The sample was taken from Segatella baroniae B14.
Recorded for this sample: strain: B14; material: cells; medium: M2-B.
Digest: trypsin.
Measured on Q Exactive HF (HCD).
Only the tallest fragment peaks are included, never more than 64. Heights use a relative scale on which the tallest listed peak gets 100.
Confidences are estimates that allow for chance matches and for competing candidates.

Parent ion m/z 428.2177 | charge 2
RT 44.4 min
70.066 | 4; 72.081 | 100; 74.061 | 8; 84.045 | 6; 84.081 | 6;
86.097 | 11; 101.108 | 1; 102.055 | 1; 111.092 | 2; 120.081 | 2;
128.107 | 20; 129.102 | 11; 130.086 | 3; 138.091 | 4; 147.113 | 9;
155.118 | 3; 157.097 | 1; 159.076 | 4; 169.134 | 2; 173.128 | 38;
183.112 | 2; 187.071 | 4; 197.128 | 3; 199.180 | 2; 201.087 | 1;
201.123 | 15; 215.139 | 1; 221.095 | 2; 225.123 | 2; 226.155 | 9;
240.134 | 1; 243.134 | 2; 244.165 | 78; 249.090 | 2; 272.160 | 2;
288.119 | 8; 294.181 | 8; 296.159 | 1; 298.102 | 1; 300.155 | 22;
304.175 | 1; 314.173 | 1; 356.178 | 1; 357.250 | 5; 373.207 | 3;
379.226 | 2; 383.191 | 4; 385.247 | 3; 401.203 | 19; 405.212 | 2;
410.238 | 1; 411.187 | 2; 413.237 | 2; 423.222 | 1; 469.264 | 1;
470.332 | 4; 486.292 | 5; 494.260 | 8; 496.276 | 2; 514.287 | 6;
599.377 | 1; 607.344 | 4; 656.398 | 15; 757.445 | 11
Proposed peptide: M(ox)TLAEFK - 0.90
Modifications: oxidation on M1 | Formula: C38H62N8O12S | Calculated monoisotopic mass: 854.4208 Da | Matched intensity: 17% | Protein: Endopeptidase PepO (pepO, D8DYM9) | Residues: 239-245 | Taxon: Segatella baroniae | Precursor neutral mass: 854.421 Da | Stretches of unproven order: M1-T2
Interpreted peaks: 74.061 [imm. T]; 84.045 [imm. E-H2O]; 84.081 [imm. K-NH3]; 86.097 [imm. L/I]; 101.108 [imm. K]; 102.055 [imm. E]; 120.081 [imm. F]; 129.102 [y1-H2O]; 130.086 [y1-NH3]; 147.113 [y1]; 221.095 [a2]; 249.090 [b2]; 294.181 [y2]; 304.175 [y5^2]; 405.212 [y3-H2O]; 423.222 [y3]; 494.260 [y4]; 607.344 [y5]
Likely interfering peptide: VTGELIPK (2+), giving 201.123 [b2]; 244.165 [y2]; 357.250 [y3]; 470.332 [y4]; 599.377 [y5]; 656.398 [y6]; 757.445 [y7]